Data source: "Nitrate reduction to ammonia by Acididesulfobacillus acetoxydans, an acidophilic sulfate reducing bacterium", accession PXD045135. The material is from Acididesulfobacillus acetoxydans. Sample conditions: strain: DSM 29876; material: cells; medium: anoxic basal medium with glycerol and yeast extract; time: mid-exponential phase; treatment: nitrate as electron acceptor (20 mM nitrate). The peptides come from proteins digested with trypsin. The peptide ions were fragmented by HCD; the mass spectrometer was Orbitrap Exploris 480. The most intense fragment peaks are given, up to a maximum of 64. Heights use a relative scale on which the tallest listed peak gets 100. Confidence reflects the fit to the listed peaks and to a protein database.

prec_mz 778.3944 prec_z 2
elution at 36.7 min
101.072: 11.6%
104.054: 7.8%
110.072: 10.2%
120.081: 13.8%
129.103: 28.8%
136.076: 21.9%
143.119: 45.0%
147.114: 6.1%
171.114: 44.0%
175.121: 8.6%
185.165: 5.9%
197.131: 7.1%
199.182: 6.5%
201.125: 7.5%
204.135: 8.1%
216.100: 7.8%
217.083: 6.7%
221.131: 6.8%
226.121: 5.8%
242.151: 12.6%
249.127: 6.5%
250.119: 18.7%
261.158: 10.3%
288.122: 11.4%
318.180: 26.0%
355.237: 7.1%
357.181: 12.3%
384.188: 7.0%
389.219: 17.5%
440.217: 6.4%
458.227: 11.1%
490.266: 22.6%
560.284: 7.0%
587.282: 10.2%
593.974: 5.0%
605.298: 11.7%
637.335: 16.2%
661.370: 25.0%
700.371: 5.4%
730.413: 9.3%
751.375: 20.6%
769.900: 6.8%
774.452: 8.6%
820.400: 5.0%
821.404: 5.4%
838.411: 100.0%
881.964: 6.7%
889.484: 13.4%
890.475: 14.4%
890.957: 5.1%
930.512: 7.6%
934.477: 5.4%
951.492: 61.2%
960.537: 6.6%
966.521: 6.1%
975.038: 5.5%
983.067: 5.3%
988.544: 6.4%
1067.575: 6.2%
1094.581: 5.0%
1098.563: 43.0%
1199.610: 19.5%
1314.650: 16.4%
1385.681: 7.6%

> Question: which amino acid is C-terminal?
Residue: lysine (K).

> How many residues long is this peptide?
16 residues in total.

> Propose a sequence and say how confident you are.
GLADTFISNFTAGGGK, confident, 99%

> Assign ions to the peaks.
  120.081 imm. F
  129.103 y1-H2O
  143.119 a2
  147.114 y1
  171.114 b2
  201.125 int. IS
  204.135 y2
  217.083 int. DT
  221.131 int. TF-CO
  242.151 b3
  249.127 int. TF
  261.158 y3
  288.122 int. ADT
  318.180 y4
  357.181 b4
  389.219 y5
  440.217 b5-H2O
  458.227 b5
  490.266 y6
  587.282 b6-H2O
  605.298 b6
  637.335 y7
  700.371 b7-H2O
  751.375 y8
  820.400 y9-H2O
  838.411 y9
  934.477 y10-NH3
  951.492 y10
  1098.563 y11
  1199.610 y12
  1314.650 y13
  1385.681 y14

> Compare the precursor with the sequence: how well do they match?
With a calculated m/z of 778.3912, the error comes to +4.1 ppm.

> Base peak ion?
The peak at m/z 838.411 is assigned to y9, which represents the last 9 residues (SNFTAGGGK), charge 1+.